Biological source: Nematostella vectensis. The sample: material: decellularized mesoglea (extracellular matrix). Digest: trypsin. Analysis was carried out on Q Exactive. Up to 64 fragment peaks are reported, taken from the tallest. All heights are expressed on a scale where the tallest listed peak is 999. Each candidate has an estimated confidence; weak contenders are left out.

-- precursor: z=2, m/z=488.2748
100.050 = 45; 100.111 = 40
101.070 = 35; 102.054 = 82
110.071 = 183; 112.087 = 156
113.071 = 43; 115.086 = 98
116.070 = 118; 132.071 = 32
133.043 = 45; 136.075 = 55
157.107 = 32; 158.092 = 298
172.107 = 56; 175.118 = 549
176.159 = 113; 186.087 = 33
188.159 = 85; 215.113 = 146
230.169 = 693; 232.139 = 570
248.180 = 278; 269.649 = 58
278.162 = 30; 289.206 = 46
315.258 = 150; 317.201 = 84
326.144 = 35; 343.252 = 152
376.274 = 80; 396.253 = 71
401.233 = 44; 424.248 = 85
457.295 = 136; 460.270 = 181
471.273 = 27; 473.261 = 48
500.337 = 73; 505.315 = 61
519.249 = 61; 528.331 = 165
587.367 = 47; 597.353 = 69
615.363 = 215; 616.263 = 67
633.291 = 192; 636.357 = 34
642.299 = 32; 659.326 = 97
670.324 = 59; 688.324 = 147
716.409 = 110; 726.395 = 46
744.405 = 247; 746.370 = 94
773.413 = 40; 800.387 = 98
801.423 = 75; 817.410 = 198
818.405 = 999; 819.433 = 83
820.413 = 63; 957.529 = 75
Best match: [TMT6plex]-INASEGR, probability 99%
Source protein: Arf-GAP domain-containing protein (NEMVEDRAFT_v1g241184, A7RWJ1) | Organism: Nematostella vectensis | Precursor neutral mass: 974.535 Da
Labelled peaks: 175.12 [y1 +R], 232.14 [y2 +G], 519.25 [y5 +ASE], 633.29 [y6 +N], 343.25 [b1 +[TMT6plex]-I], 457.30 [b2 +N], 528.33 [b3 +A], 615.36 [b4 +S], 744.41 [b5 +E], 801.42 [b6 +G], 157.11 [y1-H2O], 158.09 [y1-NH3], 215.11 [y2-NH3], 616.26 [y6-NH3], 597.35 [b4-H2O], 726.40 [b5-H2O], 315.26 [a1], 500.34 [a3], 587.37 [a4], 716.41 [a5], 102.05 [immonium E], 112.09 [immonium R-NH3], 230.17 [intact tag]